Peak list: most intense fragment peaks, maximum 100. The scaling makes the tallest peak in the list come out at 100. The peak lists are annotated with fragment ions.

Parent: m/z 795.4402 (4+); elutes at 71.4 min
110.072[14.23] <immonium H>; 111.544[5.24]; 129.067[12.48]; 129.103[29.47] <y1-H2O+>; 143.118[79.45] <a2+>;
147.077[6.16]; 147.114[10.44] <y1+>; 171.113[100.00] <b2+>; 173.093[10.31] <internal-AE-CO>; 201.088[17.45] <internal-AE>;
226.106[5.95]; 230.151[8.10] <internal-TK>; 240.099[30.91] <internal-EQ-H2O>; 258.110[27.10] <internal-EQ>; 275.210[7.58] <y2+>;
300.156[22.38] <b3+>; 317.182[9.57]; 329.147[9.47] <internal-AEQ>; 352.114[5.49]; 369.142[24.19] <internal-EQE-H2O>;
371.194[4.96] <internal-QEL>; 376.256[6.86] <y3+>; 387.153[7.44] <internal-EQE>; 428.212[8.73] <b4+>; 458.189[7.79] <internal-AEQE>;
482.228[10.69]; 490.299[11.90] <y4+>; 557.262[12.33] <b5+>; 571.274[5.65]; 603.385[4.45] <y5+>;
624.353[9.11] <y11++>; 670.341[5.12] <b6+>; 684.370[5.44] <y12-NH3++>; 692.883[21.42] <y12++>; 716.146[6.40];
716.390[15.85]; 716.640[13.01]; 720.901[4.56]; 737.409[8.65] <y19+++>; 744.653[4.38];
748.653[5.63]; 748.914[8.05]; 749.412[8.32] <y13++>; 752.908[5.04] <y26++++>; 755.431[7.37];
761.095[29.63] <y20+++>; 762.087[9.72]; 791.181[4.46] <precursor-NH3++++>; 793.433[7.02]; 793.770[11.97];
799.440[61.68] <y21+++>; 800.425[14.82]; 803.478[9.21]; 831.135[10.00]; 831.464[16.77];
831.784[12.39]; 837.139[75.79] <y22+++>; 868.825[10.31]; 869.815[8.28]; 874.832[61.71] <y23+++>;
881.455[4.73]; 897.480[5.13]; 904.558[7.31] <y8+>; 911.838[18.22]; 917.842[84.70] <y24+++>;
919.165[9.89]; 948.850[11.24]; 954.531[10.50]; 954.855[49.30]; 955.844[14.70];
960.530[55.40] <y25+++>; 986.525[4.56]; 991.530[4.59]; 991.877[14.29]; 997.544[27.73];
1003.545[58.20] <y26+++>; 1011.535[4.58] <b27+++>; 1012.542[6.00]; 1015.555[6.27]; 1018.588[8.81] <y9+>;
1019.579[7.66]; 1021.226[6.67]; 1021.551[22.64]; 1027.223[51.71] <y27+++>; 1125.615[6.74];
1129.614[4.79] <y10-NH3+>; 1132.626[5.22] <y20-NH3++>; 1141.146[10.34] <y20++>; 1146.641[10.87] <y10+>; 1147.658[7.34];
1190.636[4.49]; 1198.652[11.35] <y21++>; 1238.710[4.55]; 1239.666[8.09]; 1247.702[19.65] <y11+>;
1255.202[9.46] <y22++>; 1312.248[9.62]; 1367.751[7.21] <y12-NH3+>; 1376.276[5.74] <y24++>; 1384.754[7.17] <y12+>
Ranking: {"VAEQELLDASERVQLLHTQNTSLINTKK": "99%"}
Mods: none
Calculated monoisotopic mass: 3177.6994 Da
Mass error: +10.2 ppm
Share of listed intensity explained: 69%
Cleavages seen: 20 of 27
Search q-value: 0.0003
Measured neutral mass: 3177.732 Da
Residues the ladder does not order: S10-L15, T21-L23

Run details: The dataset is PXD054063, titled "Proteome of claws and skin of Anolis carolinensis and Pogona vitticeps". The study covers Anolis carolinensis and Pogona vitticeps. The sample: material: back skin. Peptides were produced with trypsin as the protease. Tandem mass spectra were obtained on Orbitrap Exploris 480 by means of HCD fragmentation.